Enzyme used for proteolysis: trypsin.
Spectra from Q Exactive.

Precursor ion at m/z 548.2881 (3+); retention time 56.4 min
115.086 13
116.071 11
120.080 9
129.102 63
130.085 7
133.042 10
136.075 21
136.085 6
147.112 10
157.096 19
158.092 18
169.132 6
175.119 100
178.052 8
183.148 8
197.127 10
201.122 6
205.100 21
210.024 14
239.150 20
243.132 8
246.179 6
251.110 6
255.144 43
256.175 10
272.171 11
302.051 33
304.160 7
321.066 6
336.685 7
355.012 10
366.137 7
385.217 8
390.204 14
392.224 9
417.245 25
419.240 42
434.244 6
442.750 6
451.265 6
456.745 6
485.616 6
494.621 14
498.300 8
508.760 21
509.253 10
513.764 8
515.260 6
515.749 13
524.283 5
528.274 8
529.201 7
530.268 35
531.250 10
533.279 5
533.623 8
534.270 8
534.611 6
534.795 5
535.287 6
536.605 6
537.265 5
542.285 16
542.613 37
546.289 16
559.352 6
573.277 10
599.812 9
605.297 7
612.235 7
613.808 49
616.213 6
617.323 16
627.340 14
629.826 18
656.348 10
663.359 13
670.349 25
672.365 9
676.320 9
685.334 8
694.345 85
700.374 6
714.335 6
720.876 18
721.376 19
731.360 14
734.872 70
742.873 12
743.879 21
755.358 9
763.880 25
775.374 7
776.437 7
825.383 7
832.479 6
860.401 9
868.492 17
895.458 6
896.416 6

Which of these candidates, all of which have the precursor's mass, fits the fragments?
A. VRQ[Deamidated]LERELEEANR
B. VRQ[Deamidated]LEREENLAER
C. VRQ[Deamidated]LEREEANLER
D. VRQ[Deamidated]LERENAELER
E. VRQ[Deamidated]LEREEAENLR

The answer is D, VRQ[Deamidated]LERENAELER. b and y ions matched: 14 for A, 16 for B, 18 for C, 21 for D and 14 for E.

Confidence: secure, 99%
Ions assigned:
b2-NH3++ 120.080
y1-NH3 158.092
y1 175.119
b2-NH3 239.150
Q[Deamidated]L internal 243.132
b2 256.175
y2 304.160
b3 385.217
b6++ 392.224
y3 417.245
b7++ 456.745
b4 498.300
y8++ 508.760
b8++ 513.764
y12+++ 515.260
y4-H2O 528.274
precursor-H2O+++ 542.285
precursor-NH3+++ 542.613
y4 546.289
y9++ 573.277
b10-NH3++ 605.297
b10++ 613.808
y5 617.323
b5 627.340
y10++ 629.826
b11++ 670.349
y11-H2O++ 685.334
y11++ 694.345
y6-NH3 714.335
y6 731.360
b12++ 734.872
y12-NH3++ 763.880
y7 860.401
b7-NH3 895.458